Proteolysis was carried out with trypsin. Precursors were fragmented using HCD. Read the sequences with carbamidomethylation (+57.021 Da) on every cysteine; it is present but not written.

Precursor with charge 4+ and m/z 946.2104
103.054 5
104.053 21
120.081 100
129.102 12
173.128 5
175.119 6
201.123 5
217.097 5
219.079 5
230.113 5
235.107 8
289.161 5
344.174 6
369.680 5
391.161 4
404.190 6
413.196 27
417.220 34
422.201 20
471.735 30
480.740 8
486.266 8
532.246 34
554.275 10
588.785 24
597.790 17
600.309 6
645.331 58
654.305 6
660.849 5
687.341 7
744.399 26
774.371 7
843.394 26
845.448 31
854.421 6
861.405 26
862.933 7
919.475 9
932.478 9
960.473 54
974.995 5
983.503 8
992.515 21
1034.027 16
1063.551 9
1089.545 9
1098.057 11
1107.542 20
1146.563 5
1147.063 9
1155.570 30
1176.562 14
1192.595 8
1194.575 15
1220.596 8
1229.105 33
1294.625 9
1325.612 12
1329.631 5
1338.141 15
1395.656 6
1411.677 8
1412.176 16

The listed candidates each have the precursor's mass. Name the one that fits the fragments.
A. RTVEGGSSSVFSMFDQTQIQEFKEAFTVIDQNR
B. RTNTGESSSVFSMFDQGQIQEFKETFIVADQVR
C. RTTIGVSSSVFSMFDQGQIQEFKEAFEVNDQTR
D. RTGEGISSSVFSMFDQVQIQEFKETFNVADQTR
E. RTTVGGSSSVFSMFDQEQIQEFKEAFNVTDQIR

Chosen: A (RTVEGGSSSVFSMFDQTQIQEFKEAFTVIDQNR).

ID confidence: 99%
Peak identities:
immonium M: 104.053
immonium F: 120.081
int TV-28: 173.128
y1: 175.119
int TV: 201.123
int FS-18: 217.097
int SM: 219.079
int QT: 230.113
int FS: 235.107
y2: 289.161
b7(2+): 344.174
int FDQ: 391.161
y3: 417.220
b9-18(2+): 422.201
b10-18(2+): 471.735
b10(2+): 480.740
b4: 486.266
y4: 532.246
b11(2+): 554.275
b12-18(2+): 588.785
b12(2+): 597.790
b6: 600.309
y5: 645.331
b13-18(2+): 654.305
y11(2+): 660.849
b7: 687.341
y6: 744.399
b8: 774.371
b9-18: 843.394
y7: 845.448
y14-17(2+): 854.421
b9: 861.405
y14(2+): 862.933
y15(2+): 919.475
a10: 932.478
b10: 960.473
y16-17(2+): 974.995
y16(2+): 983.503
y8: 992.515
y17(2+): 1034.027
y9: 1063.551
y18(2+): 1098.057
b11: 1107.542
y19-18(2+): 1146.563
y19-17(2+): 1147.063
y19(2+): 1155.570
b12-18: 1176.562
y10: 1192.595
b12: 1194.575
y20-17(2+): 1220.596
y20(2+): 1229.105
y21(2+): 1294.625
b13: 1325.612
y22-17(2+): 1329.631
y22(2+): 1338.141
b25(2+): 1395.656
y23(2+): 1411.677
y23(2+) M+1: 1412.176